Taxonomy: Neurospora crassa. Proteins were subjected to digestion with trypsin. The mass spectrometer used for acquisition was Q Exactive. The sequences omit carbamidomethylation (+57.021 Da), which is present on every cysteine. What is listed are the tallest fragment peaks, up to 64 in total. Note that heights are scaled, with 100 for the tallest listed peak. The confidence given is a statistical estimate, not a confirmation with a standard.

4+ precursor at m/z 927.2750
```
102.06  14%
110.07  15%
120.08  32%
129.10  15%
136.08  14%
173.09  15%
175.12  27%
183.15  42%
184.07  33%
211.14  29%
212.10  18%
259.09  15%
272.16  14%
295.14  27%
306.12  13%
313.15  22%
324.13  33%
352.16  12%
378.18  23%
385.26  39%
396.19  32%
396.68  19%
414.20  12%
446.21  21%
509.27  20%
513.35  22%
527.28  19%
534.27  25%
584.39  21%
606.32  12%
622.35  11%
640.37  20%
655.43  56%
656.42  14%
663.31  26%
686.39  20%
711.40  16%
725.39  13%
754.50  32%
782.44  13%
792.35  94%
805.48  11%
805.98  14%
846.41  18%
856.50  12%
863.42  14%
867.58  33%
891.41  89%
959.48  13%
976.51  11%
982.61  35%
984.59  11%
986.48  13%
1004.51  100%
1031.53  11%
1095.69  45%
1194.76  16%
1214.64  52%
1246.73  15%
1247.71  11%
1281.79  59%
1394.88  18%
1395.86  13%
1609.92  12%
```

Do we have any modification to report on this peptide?
Modifications to report: none.

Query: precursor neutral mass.
Evaluating 4 × (m/z − 1.00728) gives 3705.071 Da.

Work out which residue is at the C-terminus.
R = arginine.

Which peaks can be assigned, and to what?
m/z 175.12: y1 +R
m/z 385.26: y3 +PL
m/z 513.35: y4 +K
m/z 584.39: y5 +A
m/z 655.43: y6 +A
m/z 754.50: y7 +V
m/z 867.58: y8 +L
m/z 982.61: y9 +D
m/z 1095.69: y10 +L
m/z 1194.76: y11 +V
m/z 1281.79: y12 +S
m/z 1394.88: y13 +I
m/z 1246.73: y26²⁺
m/z 324.13: b3 +HAD
m/z 534.27: b5 +PI
m/z 663.31: b6 +E
m/z 792.35: b7 +E
m/z 396.68: b7²⁺
m/z 446.21: b8²⁺ +V
m/z 1004.51: b9 +L
m/z 1214.64: b11 +PL
m/z 306.12: b3-H2O
m/z 976.51: a9
m/z 173.09: int. AT
m/z 183.15: int. PI-CO
m/z 211.14: int. PI
m/z 212.10: int. PGG
m/z 259.09: int. EE
m/z 272.16: int. SAI
m/z 313.15: int. PGGT
m/z 414.20: int. PGGTT
m/z 527.28: int. PGGTTL
m/z 102.06: E immonium
m/z 110.07: H immonium

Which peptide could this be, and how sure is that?
  HADPIEEVLPLPGGTTLLAATGSAISVLDLVAAKPLR (almost certain, 99%)

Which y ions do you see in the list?
y1, y3, y4, y5, y6, y7, y8, y9, y10, y11, y12, y13 and y26.

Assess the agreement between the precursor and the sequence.
Theory gives m/z 927.2752; the error is then -0.2 ppm.

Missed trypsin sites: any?
No missed sites.